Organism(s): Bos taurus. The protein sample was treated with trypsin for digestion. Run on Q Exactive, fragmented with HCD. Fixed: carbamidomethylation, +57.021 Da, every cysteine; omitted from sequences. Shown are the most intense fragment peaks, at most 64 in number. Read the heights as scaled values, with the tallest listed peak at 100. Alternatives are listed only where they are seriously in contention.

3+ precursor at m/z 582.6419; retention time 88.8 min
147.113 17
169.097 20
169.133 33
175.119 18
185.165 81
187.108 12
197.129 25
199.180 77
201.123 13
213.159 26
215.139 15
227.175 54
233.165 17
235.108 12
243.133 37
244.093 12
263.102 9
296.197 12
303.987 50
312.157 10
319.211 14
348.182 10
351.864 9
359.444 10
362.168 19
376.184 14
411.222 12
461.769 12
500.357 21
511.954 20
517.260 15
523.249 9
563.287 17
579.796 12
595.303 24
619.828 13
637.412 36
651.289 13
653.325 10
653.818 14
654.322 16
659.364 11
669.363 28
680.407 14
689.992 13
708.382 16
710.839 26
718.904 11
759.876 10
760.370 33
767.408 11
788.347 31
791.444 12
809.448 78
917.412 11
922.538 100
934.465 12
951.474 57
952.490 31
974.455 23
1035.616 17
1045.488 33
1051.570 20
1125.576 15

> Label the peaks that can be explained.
{"a2": 199.180, "b2": 227.175, "y10": 1045.488, "y14^2": 760.370, "y7": 788.347, "y13^2": 710.839, "y9": 974.455, "VDF internal": 362.168, "y1": 147.113, "DFL internal": 376.184, "y6": 651.289, "y11^2": 579.796, "y12^2": 653.325, "y3": 348.182, "y10^2": 523.249}

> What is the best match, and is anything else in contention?
LLVDFLASVHSTDNSK
Est. probability: 0.99
Probably mixed in: VDPVVIMQVIHPDGTK, 3+, precursor 583.32. Ions: b3 312.157, b4 411.222, y5 517.260, y6 654.322, y7 767.408, y10 1125.576